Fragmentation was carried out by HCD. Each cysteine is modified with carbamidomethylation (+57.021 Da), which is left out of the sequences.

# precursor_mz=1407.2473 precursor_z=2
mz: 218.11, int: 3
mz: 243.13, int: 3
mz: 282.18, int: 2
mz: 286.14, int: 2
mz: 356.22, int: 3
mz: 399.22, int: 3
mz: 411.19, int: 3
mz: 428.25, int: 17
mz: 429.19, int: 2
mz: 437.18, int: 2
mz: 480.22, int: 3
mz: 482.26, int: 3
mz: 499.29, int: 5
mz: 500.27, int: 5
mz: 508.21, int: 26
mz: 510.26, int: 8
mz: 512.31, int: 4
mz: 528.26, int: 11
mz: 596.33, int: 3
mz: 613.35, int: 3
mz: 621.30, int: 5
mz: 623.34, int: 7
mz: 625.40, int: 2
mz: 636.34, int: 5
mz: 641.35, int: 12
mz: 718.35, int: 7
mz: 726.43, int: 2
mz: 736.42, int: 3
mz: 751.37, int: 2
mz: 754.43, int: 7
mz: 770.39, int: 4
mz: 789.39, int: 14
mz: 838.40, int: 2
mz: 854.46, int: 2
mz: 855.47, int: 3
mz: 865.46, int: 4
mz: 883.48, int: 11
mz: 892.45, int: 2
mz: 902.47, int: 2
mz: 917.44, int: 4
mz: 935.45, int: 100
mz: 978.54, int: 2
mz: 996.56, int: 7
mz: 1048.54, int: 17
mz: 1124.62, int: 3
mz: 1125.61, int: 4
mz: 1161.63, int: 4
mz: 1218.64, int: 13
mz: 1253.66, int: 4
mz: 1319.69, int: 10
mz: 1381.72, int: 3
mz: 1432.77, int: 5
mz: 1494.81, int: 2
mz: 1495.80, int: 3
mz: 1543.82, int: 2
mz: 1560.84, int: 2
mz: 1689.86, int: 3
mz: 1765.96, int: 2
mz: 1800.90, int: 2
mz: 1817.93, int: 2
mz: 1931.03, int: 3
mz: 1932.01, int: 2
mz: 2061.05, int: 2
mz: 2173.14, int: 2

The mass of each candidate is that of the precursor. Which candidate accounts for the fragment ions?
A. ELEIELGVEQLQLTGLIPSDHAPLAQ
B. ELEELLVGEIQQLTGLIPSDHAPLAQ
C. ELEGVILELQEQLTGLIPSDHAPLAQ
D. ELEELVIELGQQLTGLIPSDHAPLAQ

C = ELEGVILELQEQLTGLIPSDHAPLAQ. Matching the b and y ions to the spectrum gives 20 for A, 21 for B, 29 for C and 19 for D.

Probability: 99%
Assigned peaks: {"y2+": 218.11, "b2+": 243.13, "internal APL": 282.18, "internal EGV": 286.14, "internal ILE": 356.22, "internal LEGV": 399.22, "b4-H2O+": 411.19, "y4+": 428.25, "b4+": 429.19, "internal PSDH": 437.18, "y5+": 499.29, "a5+": 500.27, "internal PSDHA": 508.21, "b5-H2O+": 510.26, "b5+": 528.26, "a6+": 613.35, "b6-H2O+": 623.34, "y6+": 636.34, "b6+": 641.35, "a7+": 726.43, "b7-H2O+": 736.42, "y7+": 751.37, "b7+": 754.43, "y8+": 838.40, "b8-H2O+": 865.46, "b8+": 883.48, "y9-H2O+": 917.44, "y9+": 935.45, "b9-H2O+": 978.54, "b9+": 996.56, "y10+": 1048.54, "b10+": 1124.62, "b10+ 13C": 1125.61, "y11+": 1161.63, "y12+": 1218.64, "b11+": 1253.66, "y13+": 1319.69, "b12+": 1381.72, "y14+": 1432.77, "b13+": 1494.81, "b13+ 13C": 1495.80, "y15+": 1560.84, "y16+": 1689.86, "b16+": 1765.96, "y17-NH3+": 1800.90, "y17+": 1817.93, "y18+": 1931.03, "y20+": 2173.14}